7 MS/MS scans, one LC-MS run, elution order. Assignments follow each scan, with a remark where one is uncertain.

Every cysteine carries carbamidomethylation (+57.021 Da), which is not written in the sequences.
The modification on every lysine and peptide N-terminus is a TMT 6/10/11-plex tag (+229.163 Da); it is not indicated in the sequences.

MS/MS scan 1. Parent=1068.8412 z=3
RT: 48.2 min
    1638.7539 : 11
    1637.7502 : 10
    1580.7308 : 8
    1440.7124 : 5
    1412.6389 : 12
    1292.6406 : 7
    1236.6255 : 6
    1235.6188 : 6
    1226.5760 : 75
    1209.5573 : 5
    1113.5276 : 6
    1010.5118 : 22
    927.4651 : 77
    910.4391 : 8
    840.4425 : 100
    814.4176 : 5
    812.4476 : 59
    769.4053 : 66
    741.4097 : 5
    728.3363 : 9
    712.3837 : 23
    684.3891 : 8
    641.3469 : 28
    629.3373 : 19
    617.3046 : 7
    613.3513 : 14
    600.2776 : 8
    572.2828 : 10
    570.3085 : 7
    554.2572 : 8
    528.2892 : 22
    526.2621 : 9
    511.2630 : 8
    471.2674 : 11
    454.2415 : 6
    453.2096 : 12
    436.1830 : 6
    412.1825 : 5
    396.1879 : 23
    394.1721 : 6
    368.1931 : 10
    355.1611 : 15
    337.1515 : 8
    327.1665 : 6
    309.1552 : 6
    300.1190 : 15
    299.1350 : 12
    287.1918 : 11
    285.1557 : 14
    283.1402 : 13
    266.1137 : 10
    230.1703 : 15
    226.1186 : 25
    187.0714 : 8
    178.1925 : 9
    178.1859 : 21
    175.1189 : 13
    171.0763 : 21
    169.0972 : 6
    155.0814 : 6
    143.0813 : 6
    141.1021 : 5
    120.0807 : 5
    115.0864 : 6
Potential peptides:
1. GP(+15.99)P(+15.99)GAAGAP(+15.99)GPQGFQGPAGEP(+15.99)GEP(+15.99)GQTGPAGAR (likely, 75%)
Peak labels: 115.09: AA-CO internal; 120.08: F immonium; 141.10: PA-CO internal; 143.08: AA internal; 155.08: GP internal; 169.10: PA internal; 171.08: P(+15.99)G internal; 175.12: y1; 187.07: GE internal; 226.12: PQ internal; 230.17: whole tag; 283.14: GPQ internal; 287.19: b1; 299.14: P(+15.99)GQ internal; 300.12: GEP(+15.99) internal; 327.17: TGPA internal; 355.16: P(+15.99)P(+15.99)GA internal; 396.19: P(+15.99)GPQ internal; 453.21: P(+15.99)GPQG internal; 454.24: y5-NH3; 471.27: y5; 511.26: y6-NH3; 528.29: y6; 554.26: P(+15.99)GQTGP internal; 570.31: b4; 600.28: P(+15.99)GPQGF internal; 613.35: a5; 629.34: y7; 641.35: b5; 684.39: a6; 712.38: b6; 741.41: a7; 769.41: b7; 812.45: a8; 814.42: y9; 840.44: b8; 910.44: y10-NH3; 927.47: y10; 1010.51: b10; 1113.53: y12; 1209.56: y13-NH3; 1226.58: y13; 1235.62: b12; 1236.63: b12 M+1; 1292.64: b13; 1412.64: y15; 1580.73: y17; 1637.75: y18; 1638.75: y18 M+1

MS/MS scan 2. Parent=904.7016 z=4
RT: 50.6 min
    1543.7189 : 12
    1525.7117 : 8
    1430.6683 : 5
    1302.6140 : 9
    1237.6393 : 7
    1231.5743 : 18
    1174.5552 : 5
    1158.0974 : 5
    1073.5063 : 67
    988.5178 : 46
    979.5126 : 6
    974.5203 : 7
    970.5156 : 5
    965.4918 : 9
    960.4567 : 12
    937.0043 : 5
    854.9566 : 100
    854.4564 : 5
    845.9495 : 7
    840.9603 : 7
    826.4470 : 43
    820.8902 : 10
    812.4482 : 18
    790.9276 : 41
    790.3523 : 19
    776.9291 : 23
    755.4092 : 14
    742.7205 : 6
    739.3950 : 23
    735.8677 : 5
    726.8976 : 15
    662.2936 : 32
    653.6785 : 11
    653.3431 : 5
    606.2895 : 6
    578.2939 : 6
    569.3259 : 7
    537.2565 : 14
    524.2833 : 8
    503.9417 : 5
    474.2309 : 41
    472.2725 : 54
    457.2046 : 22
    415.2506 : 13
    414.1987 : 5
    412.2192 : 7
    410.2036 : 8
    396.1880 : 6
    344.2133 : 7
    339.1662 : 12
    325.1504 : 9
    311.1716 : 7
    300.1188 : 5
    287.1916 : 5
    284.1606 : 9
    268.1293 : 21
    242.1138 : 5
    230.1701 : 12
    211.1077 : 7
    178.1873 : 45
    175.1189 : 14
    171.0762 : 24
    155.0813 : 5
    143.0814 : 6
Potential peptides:
1. GGAGPP(+15.99)GP(+15.99)EGGKGAAGPP(+15.99)GPP(+15.99)GAAGTP(+15.99)GLQGMP(+15.99)GER (likely, 70%)
Peak labels: 143.08: AA internal; 155.08: GP internal; 171.08: P(+15.99)G internal; 175.12: y1; 211.11: PP(+15.99) internal; 230.17: whole tag; 242.11: P(+15.99)GA internal; 268.13: GPP(+15.99) internal; 284.16: P(+15.99)GL internal; 287.19: b1; 300.12: GP(+15.99)E internal; 325.15: GPP(+15.99)G internal; 339.17: AGPP(+15.99) internal; 344.21: b2; 410.20: PP(+15.99)GAA internal; 412.22: P(+15.99)GLQ internal; 415.25: b3; 457.20: y4-NH3; 472.27: b4; 474.23: y4; 537.26: y10++; 569.33: b5; 662.29: y6; 726.90: b12++; 739.40: b7; 755.41: b13++; 790.35: y7; 790.93: b14++; 820.89: y17++; 826.45: b15++; 845.95: b16-H2O++; 854.96: b16++; 960.46: y9; 979.51: b19-H2O++; 988.52: b19++; 1073.51: y10; 1174.56: y11; 1231.57: y12; 1302.61: y13; 1430.67: y15; 1525.71: y16-H2O; 1543.72: y16

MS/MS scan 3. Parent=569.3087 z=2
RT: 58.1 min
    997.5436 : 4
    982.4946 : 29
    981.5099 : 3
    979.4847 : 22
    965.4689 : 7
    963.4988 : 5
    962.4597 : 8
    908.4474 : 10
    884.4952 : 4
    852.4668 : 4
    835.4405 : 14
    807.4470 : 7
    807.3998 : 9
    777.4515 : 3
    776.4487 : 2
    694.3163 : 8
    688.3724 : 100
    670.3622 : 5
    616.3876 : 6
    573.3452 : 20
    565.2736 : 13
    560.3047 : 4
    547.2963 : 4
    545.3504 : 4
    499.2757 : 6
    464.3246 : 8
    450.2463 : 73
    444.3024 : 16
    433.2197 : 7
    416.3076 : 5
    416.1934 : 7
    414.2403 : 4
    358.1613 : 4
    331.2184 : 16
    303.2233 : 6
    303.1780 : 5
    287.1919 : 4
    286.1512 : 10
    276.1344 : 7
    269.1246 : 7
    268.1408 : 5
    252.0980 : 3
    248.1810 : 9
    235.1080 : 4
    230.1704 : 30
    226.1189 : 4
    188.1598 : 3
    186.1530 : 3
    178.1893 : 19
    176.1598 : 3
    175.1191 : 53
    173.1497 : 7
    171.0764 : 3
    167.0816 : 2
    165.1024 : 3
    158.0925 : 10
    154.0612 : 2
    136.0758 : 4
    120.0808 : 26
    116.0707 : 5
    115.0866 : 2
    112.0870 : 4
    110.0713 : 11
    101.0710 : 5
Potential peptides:
1. TLEDFQR (near certain, 99%)
Monoisotopic mass: 1136.6029 Da | Precursor mass error: -0.0 ppm
Peak labels: 101.07: Q immonium; 112.09: R-NH3 immonium; 120.08: F immonium; 158.09: y1-NH3; 175.12: y1; 230.17: whole tag; 276.13: FQ internal; 286.15: y2-NH3; 303.18: y2; 303.22: a1; 331.22: b1; 358.16: LED internal; 416.31: a2; 433.22: y3-NH3; 444.30: b2; 450.25: y3; 545.35: a3; 560.30: prec-H2O++; 565.27: y4; 573.35: b3; 670.36: b4-H2O; 688.37: b4; 694.32: y5; 807.40: y6; 807.45: a5; 835.44: b5; 963.50: b6

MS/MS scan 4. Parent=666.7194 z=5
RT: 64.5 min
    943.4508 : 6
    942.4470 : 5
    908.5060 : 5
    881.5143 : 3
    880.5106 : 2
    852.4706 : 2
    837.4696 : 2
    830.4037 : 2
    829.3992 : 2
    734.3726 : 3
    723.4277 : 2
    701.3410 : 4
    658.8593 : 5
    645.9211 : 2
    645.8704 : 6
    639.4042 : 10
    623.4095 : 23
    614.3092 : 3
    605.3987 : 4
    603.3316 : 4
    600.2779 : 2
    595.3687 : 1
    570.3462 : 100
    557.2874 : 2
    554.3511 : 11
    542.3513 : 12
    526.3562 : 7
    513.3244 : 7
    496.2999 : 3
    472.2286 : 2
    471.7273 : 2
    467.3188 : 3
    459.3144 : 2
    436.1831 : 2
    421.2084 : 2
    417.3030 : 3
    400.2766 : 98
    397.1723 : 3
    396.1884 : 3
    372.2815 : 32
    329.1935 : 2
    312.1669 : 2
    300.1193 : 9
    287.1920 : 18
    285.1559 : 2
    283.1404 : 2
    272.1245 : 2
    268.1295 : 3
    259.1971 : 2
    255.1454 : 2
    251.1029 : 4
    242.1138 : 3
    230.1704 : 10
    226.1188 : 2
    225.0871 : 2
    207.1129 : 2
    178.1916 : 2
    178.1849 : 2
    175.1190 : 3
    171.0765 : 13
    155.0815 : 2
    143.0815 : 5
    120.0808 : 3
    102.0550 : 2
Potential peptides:
1. GLP(+15.99)GPP(+15.99)GAP(+15.99)GPQGFQGPP(+15.99)GEP(+15.99)GEP(+15.99)GASGPMGPR (long shot, 30%)
Peak labels: 102.06: E immonium; 120.08: F immonium; 143.08: P(+15.99)G-CO internal; 155.08: GP internal; 171.08: P(+15.99)G internal; 175.12: y1; 226.12: PQ internal; 230.17: whole tag; 242.11: P(+15.99)GA internal; 255.15: y2-NH3; 259.20: a1; 268.13: P(+15.99)GP internal; 283.14: GPQ internal; 287.19: b1; 300.12: P(+15.99)GE internal; 312.17: y3-NH3; 329.19: y3; 372.28: a2; 396.19: P(+15.99)GPQ internal; 397.17: PP(+15.99)GE internal; 400.28: b2; 471.73: y10++; 513.32: b3; 542.35: a4; 557.29: y5; 570.35: b4; 600.28: P(+15.99)GPQGF internal; 614.31: y6; 701.34: y7; 829.40: y9; 830.40: y9 M+1; 837.47: b7; 880.51: a8; 908.51: b8; 942.45: y10

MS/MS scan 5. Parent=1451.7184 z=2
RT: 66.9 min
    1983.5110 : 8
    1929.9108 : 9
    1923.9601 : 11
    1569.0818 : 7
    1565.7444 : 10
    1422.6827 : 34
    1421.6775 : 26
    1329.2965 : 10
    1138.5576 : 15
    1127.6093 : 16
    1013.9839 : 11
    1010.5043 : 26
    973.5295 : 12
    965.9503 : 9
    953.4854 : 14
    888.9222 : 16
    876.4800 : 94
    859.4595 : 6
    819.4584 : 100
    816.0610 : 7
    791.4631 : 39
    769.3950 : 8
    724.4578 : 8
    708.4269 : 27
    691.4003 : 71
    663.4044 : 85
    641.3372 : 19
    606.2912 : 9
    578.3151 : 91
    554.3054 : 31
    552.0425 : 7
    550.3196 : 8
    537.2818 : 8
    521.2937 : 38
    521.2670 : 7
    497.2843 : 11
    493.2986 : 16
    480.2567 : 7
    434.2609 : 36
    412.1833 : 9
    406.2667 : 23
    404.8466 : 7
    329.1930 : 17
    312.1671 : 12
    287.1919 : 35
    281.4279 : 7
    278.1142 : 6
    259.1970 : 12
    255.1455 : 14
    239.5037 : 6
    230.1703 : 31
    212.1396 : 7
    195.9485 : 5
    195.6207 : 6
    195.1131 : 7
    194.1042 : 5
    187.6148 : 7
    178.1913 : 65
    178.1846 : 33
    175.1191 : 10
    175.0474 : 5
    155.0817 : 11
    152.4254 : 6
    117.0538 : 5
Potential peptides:
1. GFSGLQGPPGPP(+15.99)GSPGEQGPSGASGPAGPR (likely, 70%)
Peak labels: 155.08: GP internal; 175.12: y1; 195.11: PP internal; 230.17: whole tag; 255.15: y2-NH3; 259.20: a1; 287.19: b1; 312.17: y3-NH3; 329.19: y3; 406.27: a2; 412.18: PGEQ internal; 434.26: b2; 480.26: y5-NH3; 493.30: a3; 497.28: y5; 521.29: b3; 537.28: y6-NH3; 550.32: a4; 554.31: y6; 578.32: b4; 641.34: y7; 663.40: a5; 691.40: b5; 769.40: y9; 791.46: a6; 819.46: b6; 859.46: b7-NH3; 876.48: b7; 953.49: y11; 973.53: b8; 1010.50: y12; 1013.98: y23++; 1127.61: b10; 1138.56: y13; 1421.68: y16; 1422.68: y16 M+1; 1565.74: y18; 1929.91: y22

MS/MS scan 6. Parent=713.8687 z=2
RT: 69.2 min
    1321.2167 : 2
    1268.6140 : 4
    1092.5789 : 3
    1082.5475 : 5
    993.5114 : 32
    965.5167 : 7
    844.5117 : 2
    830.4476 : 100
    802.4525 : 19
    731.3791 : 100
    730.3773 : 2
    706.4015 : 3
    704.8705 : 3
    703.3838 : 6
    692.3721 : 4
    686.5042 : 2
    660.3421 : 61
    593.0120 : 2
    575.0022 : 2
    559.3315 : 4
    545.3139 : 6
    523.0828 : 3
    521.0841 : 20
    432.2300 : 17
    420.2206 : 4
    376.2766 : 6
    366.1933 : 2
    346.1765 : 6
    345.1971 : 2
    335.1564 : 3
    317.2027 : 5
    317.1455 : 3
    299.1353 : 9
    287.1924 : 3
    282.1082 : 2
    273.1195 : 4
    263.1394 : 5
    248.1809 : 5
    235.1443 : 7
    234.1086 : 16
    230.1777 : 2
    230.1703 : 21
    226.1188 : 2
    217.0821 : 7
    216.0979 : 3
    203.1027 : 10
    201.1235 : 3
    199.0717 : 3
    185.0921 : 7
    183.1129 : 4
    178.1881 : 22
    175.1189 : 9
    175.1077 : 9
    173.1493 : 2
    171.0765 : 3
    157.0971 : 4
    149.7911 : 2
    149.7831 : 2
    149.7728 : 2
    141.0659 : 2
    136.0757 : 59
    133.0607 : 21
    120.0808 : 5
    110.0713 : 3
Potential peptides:
1. SDIDAVYVTTN (near certain, 99%)
Monoisotopic mass: 1425.7190 Da | Precursor mass error: +2.7 ppm | Protein: Nidogen-1 (NID1, P14543) | Protein's organism: Homo sapiens
Peak labels: 133.06: y1; 136.08: Y immonium; 175.11: TT-CO internal; 183.11: VT-H2O internal; 185.09: TT-H2O internal; 201.12: VT internal; 203.10: TT internal; 216.10: y2-H2O; 217.08: y2-NH3; 230.17: whole tag; 234.11: y2; 235.14: VY-CO internal; 263.14: VY internal; 317.15: y3-H2O; 317.20: b1; 335.16: y3; 432.23: b2; 545.31: b3; 660.34: b4; 703.38: a5; 731.38: b5; 802.45: a6; 830.45: b6; 965.52: a7; 993.51: b7; 1092.58: b8

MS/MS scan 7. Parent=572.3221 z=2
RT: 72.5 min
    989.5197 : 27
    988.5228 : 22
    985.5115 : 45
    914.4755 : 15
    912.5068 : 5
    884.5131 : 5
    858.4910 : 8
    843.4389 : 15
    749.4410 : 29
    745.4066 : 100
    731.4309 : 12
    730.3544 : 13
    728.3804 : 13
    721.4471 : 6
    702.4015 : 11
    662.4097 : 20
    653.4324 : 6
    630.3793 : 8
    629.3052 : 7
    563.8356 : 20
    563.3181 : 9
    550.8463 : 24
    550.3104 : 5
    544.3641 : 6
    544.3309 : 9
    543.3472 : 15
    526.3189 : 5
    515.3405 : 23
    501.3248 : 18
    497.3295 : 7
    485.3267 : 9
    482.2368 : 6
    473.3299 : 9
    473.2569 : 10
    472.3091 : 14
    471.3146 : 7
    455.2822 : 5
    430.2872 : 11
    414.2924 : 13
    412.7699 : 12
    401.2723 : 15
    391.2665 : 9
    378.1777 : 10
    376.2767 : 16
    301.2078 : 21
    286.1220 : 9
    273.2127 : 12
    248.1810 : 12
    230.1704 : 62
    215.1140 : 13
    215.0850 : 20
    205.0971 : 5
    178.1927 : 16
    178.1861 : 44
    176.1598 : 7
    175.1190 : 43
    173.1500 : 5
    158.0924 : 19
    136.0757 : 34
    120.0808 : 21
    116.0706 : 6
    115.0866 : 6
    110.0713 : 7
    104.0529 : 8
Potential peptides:
1. ALTFSYGR (near certain, 99%)
Monoisotopic mass: 1142.6287 Da | Precursor mass error: +0.8 ppm
Peak labels: 120.08: F immonium; 136.08: Y immonium; 158.09: y1-NH3; 175.12: y1; 215.11: y2-NH3; 230.17: whole tag; 273.21: a1; 301.21: b1; 378.18: y3-NH3; 414.29: b2; 482.24: y4; 497.33: b3-H2O; 515.34: b3; 563.32: prec-H2O++; 629.31: y5; 662.41: b4; 721.45: a5; 730.35: y6; 731.43: b5-H2O; 749.44: b5; 843.44: y7; 884.51: a6; 912.51: b6

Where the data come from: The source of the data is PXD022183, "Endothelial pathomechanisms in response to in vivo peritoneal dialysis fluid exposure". Organism(s): Homo sapiens. The study examines how exposure to conventional glucose-based peritoneal dialysis fluid changes the proteome of peritoneal vascular endothelium. Omental arterioles were micro-dissected from biopsies of children on peritoneal dialysis and of age-matched controls with normal renal function, then compared by TMT multiplexed proteomics; a parallel in vitro endothelial cell model tested dialysis fluid with and without alanyl-glutamine. The digestion used trypsin. The instrument in this experiment was Q Exactive; ions were fragmented by HCD.